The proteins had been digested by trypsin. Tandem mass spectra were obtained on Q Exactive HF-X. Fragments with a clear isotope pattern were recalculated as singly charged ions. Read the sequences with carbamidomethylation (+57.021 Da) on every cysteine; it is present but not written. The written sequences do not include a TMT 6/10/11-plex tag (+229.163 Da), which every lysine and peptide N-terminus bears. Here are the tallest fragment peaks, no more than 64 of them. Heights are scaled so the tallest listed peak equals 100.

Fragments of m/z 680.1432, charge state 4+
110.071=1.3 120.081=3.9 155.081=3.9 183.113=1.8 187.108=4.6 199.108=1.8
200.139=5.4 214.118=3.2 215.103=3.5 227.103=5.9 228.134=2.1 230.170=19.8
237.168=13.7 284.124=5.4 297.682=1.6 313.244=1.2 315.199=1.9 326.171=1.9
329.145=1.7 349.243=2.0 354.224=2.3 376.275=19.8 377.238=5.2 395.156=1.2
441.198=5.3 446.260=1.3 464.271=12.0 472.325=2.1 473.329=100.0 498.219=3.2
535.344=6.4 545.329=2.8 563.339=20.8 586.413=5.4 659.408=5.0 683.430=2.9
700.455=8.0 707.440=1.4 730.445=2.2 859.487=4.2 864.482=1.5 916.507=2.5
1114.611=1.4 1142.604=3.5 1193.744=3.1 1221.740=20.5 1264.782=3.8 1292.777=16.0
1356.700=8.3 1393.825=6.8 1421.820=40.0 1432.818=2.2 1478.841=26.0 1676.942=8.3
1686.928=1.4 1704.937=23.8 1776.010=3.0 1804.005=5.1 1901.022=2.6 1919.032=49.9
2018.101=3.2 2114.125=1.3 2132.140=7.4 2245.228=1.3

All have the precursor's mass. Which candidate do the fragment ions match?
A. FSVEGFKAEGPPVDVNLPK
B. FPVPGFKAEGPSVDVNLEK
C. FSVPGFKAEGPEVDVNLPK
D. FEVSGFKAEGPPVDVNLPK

The answer is C, FSVPGFKAEGPEVDVNLPK. Matches (b and y ions) = 14 for A, 2 for B, 19 for C and 12 for D.

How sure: confident, 99%
Annotated peaks:
* 120.081 = Imm-F
* 155.081 = int(PG)
* 187.108 = int(SV)
* 199.108 = int(PE-CO)
* 200.139 = int(NL-CO)
* 214.118 = int(VN)
* 215.103 = int(VD)
* 227.103 = int(PE)
* 228.134 = int(NL)
* 230.170 = cleaved tag
* 237.168 = y2++
* 284.124 = int(EGP)
* 326.171 = int(PEV)
* 329.145 = int(DVN)
* 349.243 = a1
* 376.275 = y1
* 377.238 = b1
* 441.198 = int(PEVD)
* 446.260 = b2-H2O
* 464.271 = b2
* 473.329 = y2
* 535.344 = a3
* 545.329 = b3-H2O
* 563.339 = b3
* 586.413 = y3
* 659.408 = int(PGFK)
* 683.430 = y4-NH3
* 700.455 = y4
* 730.445 = int(PGFKA)
* 859.487 = int(PGFKAE)
* 864.482 = b6
* 1114.611 = b17-NH3++
* 1193.744 = a7
* 1221.740 = b7
* 1264.782 = a8
* 1292.777 = b8
* 1393.825 = a9
* 1421.820 = b9
* 1478.841 = b10
* 1676.942 = a12
* 1686.928 = b12-H2O
* 1704.937 = b12
* 1776.010 = a13
* 1804.005 = b13
* 1901.022 = b14-H2O
* 1919.032 = b14
* 2018.101 = b15
* 2114.125 = b16-H2O
* 2132.140 = b16
* 2245.228 = b17